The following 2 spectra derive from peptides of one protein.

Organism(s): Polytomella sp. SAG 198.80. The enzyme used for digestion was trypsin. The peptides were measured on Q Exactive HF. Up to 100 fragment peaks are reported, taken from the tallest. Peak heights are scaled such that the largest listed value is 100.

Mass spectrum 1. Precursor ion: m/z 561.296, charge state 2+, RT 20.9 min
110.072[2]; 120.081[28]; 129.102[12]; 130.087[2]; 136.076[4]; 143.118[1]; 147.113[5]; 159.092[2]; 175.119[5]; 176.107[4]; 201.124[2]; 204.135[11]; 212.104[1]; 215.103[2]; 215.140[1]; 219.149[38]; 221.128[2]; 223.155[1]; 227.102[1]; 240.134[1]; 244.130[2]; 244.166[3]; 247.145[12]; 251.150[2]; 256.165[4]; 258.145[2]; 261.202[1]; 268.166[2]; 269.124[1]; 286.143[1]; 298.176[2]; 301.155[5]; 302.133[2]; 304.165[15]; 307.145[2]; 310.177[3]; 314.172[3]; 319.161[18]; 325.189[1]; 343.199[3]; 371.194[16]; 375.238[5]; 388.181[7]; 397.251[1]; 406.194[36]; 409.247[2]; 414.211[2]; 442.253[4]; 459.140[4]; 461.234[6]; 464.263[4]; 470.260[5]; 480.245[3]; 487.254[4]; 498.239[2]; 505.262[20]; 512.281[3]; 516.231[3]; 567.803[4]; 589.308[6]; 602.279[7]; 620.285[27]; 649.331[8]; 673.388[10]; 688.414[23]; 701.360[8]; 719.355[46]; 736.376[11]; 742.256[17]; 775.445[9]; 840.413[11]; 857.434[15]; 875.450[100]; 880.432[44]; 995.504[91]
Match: FVGVVDVSN[+0.9840]GK (confidence 99%)
Matched peaks: 147.113 -> y1, 204.135 -> y2, 319.161 -> y3, 406.194 -> y4, 505.262 -> y5, 620.285 -> y6, 719.355 -> y7, 875.450 -> y9, 247.145 -> b2, 304.165 -> b3, 129.102 -> y1-H2O, 130.087 -> y1-NH3, 302.133 -> y3-NH3, 388.181 -> y4-H2O, 487.254 -> y5-H2O, 244.130 -> y5-H2O++, 602.279 -> y6-H2O, 857.434 -> y9-H2O, 219.149 -> a2, 215.103 -> VD internal, 256.165 -> VGV internal, 314.172 -> VVD internal, 371.194 -> GVVD internal, 120.081 -> immonium F

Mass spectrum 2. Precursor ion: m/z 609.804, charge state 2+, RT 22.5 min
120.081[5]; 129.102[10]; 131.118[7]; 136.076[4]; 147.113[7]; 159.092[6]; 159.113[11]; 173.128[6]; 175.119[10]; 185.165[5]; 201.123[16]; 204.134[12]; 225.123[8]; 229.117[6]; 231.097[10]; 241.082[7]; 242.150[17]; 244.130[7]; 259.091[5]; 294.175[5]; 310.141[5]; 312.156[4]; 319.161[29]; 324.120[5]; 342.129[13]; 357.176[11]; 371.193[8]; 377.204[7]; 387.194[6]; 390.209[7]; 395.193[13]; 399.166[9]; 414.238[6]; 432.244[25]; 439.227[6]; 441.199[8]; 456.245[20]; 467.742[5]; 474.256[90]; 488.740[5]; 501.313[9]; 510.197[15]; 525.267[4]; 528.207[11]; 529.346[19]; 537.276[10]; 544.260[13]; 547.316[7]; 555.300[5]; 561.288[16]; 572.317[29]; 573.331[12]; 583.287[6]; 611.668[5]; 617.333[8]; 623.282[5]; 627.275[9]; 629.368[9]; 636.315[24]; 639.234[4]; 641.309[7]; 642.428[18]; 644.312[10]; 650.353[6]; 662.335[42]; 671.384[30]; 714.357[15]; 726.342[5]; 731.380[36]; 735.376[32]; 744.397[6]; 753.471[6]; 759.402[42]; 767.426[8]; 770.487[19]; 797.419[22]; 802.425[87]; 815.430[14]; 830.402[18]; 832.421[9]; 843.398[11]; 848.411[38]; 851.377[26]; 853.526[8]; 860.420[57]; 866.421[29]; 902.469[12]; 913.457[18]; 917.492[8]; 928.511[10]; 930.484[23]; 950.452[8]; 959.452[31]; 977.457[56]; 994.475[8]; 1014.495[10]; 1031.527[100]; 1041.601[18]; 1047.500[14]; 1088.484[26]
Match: LQEWTELN[+0.9840]GK (confidence 99%)
Matched peaks: 147.113 -> y1, 204.134 -> y2, 319.161 -> y3, 432.244 -> y4, 561.288 -> y5, 662.335 -> y6, 848.411 -> y7, 977.457 -> y8, 242.150 -> b2, 371.193 -> b3, 129.102 -> y1-H2O, 414.238 -> y4-H2O, 544.260 -> y5-NH3, 830.402 -> y7-H2O, 959.452 -> y8-H2O, 1088.484 -> y9-NH3, 225.123 -> b2-NH3, 159.092 -> immonium W

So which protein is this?
ACT domain-containing protein (PPAR00522_LOCUS12570, A0A7S0V0Y4, Polytomella parva).

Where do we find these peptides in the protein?
LQEWTELNGK (266-275), FVGVVDVSNGK (845-855).

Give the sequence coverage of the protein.
Coverage: 21 of 922 residues, 2%.